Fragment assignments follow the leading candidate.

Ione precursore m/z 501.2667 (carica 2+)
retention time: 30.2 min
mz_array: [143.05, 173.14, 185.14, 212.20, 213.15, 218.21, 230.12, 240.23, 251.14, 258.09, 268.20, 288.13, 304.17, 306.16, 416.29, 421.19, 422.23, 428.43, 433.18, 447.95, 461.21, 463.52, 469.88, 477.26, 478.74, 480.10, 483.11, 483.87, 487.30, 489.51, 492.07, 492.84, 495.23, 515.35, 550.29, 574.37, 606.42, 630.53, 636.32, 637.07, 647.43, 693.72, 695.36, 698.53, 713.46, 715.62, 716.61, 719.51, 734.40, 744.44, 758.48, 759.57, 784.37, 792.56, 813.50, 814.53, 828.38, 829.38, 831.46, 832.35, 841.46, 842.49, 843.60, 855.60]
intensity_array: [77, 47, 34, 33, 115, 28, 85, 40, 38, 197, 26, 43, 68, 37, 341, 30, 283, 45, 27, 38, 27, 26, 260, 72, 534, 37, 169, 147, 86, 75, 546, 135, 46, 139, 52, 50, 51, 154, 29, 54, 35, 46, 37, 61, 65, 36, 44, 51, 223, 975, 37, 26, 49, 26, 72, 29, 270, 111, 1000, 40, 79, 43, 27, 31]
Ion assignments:
218.21 → y2
515.35 → y5
630.53 → y6
744.44 → y7
831.46 → y8
416.29 → y8²⁺
487.30 → b4
574.37 → b5
784.37 → b7
855.60 → b8
813.50 → y8-H2O
240.23 → b2-H2O
230.12 → a2
258.09 → b2 or y5²⁺
492.07 → precursor-H2O²⁺
832.35 → y8+i
Top candidate: (cam)-ISNDSPIAK
Estimated confidence: 70%

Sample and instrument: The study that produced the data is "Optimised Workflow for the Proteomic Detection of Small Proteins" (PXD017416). Organism(s): Bacillus subtilis subsp. subtilis str. 168. Sample conditions: strain: 168 trp+; material: cells; extract: trypsin digest; method: LTQ Orbitrap Elite, CID. enzyme=trypsin. Fragmentation technique: CID. Low-resolution MS/MS; allow 0.5 m/z on fragment masses.